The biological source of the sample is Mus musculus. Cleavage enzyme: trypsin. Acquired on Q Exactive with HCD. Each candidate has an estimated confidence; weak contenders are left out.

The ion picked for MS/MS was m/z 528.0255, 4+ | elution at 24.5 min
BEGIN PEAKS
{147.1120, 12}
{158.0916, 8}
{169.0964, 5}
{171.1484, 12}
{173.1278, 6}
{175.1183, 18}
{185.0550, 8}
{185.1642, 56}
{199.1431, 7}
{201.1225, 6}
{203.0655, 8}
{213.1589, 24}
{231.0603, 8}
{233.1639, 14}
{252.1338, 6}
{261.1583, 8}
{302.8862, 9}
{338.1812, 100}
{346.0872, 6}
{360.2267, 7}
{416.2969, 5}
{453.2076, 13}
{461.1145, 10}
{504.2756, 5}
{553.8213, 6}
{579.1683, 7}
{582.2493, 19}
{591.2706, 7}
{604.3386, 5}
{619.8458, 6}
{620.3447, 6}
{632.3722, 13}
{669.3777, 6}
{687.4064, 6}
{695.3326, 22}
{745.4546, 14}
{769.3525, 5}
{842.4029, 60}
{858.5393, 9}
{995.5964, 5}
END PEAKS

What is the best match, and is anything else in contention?
VVDDDDLVDQHLISELRK, 0.99

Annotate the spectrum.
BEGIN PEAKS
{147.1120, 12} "y1"
{158.0916, 8} "?"
{169.0964, 5} "?"
{171.1484, 12} "a2"
{173.1278, 6} "?"
{175.1183, 18} "?"
{185.0550, 8} "?"
{185.1642, 56} "?"
{199.1431, 7} "b2"
{201.1225, 6} "?"
{203.0655, 8} "?"
{213.1589, 24} "?"
{231.0603, 8} "?"
{233.1639, 14} "?"
{252.1338, 6} "?"
{261.1583, 8} "?"
{302.8862, 9} "?"
{338.1812, 100} "?"
{346.0872, 6} "?"
{360.2267, 7} "?"
{416.2969, 5} "y3"
{453.2076, 13} "?"
{461.1145, 10} "?"
{504.2756, 5} "?"
{553.8213, 6} "y9-NH3^2+"
{579.1683, 7} "?"
{582.2493, 19} "?"
{591.2706, 7} "?"
{604.3386, 5} "?"
{619.8458, 6} "y10^2+"
{620.3447, 6} "y10^2+ isotope"
{632.3722, 13} "y5"
{669.3777, 6} "y11^2+"
{687.4064, 6} "?"
{695.3326, 22} "?"
{745.4546, 14} "y6"
{769.3525, 5} "?"
{842.4029, 60} "?"
{858.5393, 9} "y7"
{995.5964, 5} "y8"
END PEAKS